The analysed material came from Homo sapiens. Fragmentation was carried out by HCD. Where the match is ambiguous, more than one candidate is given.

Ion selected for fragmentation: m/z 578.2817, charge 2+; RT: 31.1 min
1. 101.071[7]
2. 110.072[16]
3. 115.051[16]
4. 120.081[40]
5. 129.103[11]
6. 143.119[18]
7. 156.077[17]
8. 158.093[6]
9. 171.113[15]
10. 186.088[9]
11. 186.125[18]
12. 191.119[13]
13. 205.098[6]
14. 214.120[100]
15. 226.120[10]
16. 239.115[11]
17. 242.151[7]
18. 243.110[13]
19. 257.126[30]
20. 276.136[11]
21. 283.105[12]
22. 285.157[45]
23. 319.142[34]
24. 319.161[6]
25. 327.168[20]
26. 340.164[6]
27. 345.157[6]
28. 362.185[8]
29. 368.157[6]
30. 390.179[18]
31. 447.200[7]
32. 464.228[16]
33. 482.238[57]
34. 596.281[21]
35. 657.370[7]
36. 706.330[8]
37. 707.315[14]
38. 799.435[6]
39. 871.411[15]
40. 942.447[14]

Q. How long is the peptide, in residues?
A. It has 10 residues.

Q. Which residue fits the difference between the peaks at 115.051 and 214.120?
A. Delta = 99.069; match: valine (V) (residue mass 99.068).

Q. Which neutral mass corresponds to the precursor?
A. 1154.549 Da. Working: subtract the proton mass 1.00728 from the m/z, then multiply by 2.

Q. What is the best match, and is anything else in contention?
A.
  (carb)-AVAFQNPQTH 0.99

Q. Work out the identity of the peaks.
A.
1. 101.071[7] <imm Q>
2. 110.072[16] <imm H>
3. 115.051[16] <b1>
4. 120.081[40] <imm F>
5. 129.103[11] <none>
6. 143.119[18] <VA-CO internal>
7. 156.077[17] <y1>
8. 158.093[6] <none>
9. 171.113[15] <VA internal>
10. 186.088[9] <none>
11. 186.125[18] <a2>
12. 191.119[13] <none>
13. 205.098[6] <none>
14. 214.120[100] <b2>
15. 226.120[10] <PQ internal>
16. 239.115[11] <y2-H2O>
17. 242.151[7] <none>
18. 243.110[13] <QN internal>
19. 257.126[30] <y2>
20. 276.136[11] <FQ internal>
21. 283.105[12] <none>
22. 285.157[45] <b3>
23. 319.142[34] <none>
24. 319.161[6] <none>
25. 327.168[20] <PQT internal>
26. 340.164[6] <QNP internal>
27. 345.157[6] <none>
28. 362.185[8] <none>
29. 368.157[6] <y3-NH3>
30. 390.179[18] <FQN internal>
31. 447.200[7] <none>
32. 464.228[16] <y4-H2O>
33. 482.238[57] <y4>
34. 596.281[21] <y5>
35. 657.370[7] <none>
36. 706.330[8] <y6-H2O>
37. 707.315[14] <y6-NH3>
38. 799.435[6] <none>
39. 871.411[15] <y7>
40. 942.447[14] <y8>

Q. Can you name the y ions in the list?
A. y1, y2, y4, y5, y7 and y8.

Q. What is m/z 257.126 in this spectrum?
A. It is y2 at m/z 257.126: the last 2 residues (TH), charge 1+.